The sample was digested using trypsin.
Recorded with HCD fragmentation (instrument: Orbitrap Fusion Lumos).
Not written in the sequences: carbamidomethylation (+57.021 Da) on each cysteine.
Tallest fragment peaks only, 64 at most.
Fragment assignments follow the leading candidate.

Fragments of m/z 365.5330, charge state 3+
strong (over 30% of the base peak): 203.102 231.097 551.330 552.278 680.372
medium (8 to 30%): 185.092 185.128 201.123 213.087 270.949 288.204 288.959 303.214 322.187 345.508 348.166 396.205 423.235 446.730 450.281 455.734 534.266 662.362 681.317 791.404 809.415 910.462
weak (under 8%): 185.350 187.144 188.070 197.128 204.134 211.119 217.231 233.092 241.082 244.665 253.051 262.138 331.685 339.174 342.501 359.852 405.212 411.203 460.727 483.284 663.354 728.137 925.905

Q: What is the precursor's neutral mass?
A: Take the m/z, subtract 1.00728, multiply what remains by 3, and you get 1093.577 Da.

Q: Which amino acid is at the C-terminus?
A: Lysine, symbol K.

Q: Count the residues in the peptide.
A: The peptide has 9 residues.

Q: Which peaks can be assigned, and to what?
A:
| m/z | ion |
|---|---|
| 303.214 | y2 |
| 450.281 | y3 |
| 551.330 | y4 |
| 680.372 | y5 |
| 809.415 | y6 |
| 405.212 | y6(2+) |
| 910.462 | y7 |
| 455.734 | y7(2+) |
| 185.128 | b2 |
| 662.362 | y5-H2O |
| 331.685 | y5-H2O(2+) |
| 791.404 | y6-H2O |
| 396.205 | y6-H2O(2+) |
| 446.730 | y7-H2O(2+) |
| 203.102 | internal TE-CO |
| 213.087 | internal TE-H2O |
| 231.097 | internal TE |
| 534.266 | internal ETFR |

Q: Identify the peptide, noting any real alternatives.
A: AITEETFRK [confident, 99%]

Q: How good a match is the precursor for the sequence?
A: Calculated m/z 365.5329 implies an error of +0.4 ppm.

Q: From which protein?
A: ubiquitinyl hydrolase 1 (CTHT_0061210, G0SF90, Chaetomium thermophilum), residues 623 to 631.